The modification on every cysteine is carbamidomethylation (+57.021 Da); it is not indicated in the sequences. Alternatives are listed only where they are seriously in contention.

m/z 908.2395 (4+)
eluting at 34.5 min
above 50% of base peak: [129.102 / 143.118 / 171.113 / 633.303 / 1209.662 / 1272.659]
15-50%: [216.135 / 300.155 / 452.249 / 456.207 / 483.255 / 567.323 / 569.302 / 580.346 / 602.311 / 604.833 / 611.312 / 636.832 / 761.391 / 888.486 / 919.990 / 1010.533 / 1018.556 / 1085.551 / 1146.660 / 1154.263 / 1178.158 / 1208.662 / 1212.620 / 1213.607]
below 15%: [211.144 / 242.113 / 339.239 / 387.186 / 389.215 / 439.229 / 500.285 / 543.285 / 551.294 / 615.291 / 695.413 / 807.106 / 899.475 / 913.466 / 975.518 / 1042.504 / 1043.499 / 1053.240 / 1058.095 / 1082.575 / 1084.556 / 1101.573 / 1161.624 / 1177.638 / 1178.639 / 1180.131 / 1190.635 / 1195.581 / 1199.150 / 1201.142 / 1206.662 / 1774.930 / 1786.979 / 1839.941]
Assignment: AVESSKPLSNAQPSGPLKPVGNAKPAETLKPM(ox)GNAK
Chance of being right: 90%
Elemental formula: C157H265N45O51S | Explained intensity: 71% | Backbone bonds with an ion: 13 of 35 | Taxon: Homo sapiens | Order not shown by the fragments: A1-V2, S5-K6, P7-S9, N10-A11, P13-K18, P19-K24, P25-E27, T28-L29, P31-M32, G33-K36
Assigned peaks: 129.102 = y1-18, 143.118 = a2, 171.113 = b2, 211.144 = int. PL, 216.135 = int. SK, 242.113 = int. PSG, 300.155 = b3, 339.239 = int. KPL, 387.186 = b4, 389.215 = y4, 439.229 = int. PVGNA, 452.249 = int. PSGPL, 456.207 = b5-18, 483.255 = int. PLSNA, 567.323 = int. PVGNAK, 569.302 = y6-64, 580.346 = int. PSGPLK, 602.311 = b6, 604.833 = y12-64(2+), 611.312 = int. PLSNAQ, 633.303 = y6, 636.832 = y12(2+), 761.391 = y7, 899.475 = b9, 919.990 = y18(2+), 975.518 = y9, 1084.556 = b11, 1085.551 = b11 iso1, 1195.581 = b12-17, 1201.142 = y24-17(2+), 1208.662 = y12-64, 1209.662 = y24(2+), 1212.620 = b12, 1272.659 = y12, 1774.930 = b18-17

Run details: Organism(s): Homo sapiens. Recorded for this sample: clinical group: histologically normal; time: adult; material: prostate; extract: basic reversed-phase peptide fractionation; method: basic reversed-phase fractionation, LTQ Orbitrap Elite; fraction: 11. Protein digestion was performed with trypsin. How were the ions fragmented? By HCD.